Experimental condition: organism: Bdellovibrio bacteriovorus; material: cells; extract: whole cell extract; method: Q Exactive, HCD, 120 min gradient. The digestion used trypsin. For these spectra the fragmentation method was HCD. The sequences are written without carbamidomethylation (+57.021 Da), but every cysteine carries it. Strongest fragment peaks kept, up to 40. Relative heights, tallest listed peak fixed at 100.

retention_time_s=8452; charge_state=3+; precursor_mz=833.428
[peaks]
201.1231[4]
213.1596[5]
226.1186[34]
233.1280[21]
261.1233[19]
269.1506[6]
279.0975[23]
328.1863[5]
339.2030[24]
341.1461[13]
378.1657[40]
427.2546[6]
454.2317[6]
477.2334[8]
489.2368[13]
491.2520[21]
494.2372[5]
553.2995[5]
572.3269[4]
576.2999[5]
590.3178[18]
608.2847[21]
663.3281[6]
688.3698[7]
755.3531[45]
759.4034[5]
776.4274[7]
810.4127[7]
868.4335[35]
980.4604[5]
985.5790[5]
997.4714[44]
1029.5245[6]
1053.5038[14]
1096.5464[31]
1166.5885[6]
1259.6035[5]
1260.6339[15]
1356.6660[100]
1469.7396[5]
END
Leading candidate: YDVIVVDPQLPYVELFNSTMR - high
Modified residues: none
Formula: C115H176N26O34S
Calculated monoisotopic mass: 2497.2563 Da
Bonds covered: 13 of 20
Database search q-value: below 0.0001
Protein: Uncharacterized protein (B9G79_01720, A0A1Z3N4H1)
Organism: Bdellovibrio bacteriovorus
Neutral mass: 2497.262 Da
Order taken from the database: Y1-D2, V6-Q9, S18-R21
Ions assigned:
1356.6660 → y11
755.3531 → y6
997.4714 → y8
378.1657 → b3
868.4335 → y7
226.1186 → internal PQ
1096.5464 → y9
339.2030 → internal PQL
279.0975 → b2
233.1280 → internal PY-28
608.2847 → y5
491.2520 → b4
261.1233 → internal PY
590.3178 → b5
489.2368 → internal PYVE
341.1461 → internal DPQ
454.2317 → internal DPQL
1029.5245 → b9
427.2546 → internal DVIV
1259.6035 → y10
494.2372 → y4
1469.7396 → y12
328.1863 → internal DVI
980.4604 → y8-17
213.1596 → internal VI